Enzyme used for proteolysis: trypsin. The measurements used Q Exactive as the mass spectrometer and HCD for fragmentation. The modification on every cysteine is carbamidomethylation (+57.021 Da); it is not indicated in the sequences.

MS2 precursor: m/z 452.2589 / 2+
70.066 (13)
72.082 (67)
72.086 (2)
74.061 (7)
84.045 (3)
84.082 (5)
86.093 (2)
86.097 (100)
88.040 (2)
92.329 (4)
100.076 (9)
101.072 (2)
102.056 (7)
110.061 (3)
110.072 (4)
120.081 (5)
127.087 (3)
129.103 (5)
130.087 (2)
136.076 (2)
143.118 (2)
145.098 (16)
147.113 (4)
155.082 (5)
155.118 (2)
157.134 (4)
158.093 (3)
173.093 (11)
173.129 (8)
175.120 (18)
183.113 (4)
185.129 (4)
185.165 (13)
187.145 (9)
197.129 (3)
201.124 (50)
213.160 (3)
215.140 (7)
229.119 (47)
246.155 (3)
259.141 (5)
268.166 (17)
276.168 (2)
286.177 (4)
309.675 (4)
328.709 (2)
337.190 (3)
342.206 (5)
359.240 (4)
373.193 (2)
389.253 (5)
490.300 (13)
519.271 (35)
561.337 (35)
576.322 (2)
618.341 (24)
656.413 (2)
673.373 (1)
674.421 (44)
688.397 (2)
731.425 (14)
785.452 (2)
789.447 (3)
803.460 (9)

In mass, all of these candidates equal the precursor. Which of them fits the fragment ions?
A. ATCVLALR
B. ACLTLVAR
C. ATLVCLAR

C

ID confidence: secure, 99%
Annotated peaks: 72.082 is Imm-V | 74.061 is Imm-T | 86.097 is Imm-L/I | 145.098 is a2 | 155.082 is b2-H2O | 157.134 is int(LA-CO) | 158.093 is y1-NH3 | 173.093 is b2 | 175.120 is y1 | 185.129 is int(LA) | 185.165 is int(LV-CO) | 187.145 is int(TL-CO) | 197.129 is int(TL-H2O) | 213.160 is int(LV) | 215.140 is int(TL) | 246.155 is y2 | 268.166 is b3-H2O | 286.177 is b3 | 309.675 is y5^2+ | 359.240 is y3 | 373.193 is int(LVC) | 519.271 is y4 | 618.341 is y5 | 731.425 is y6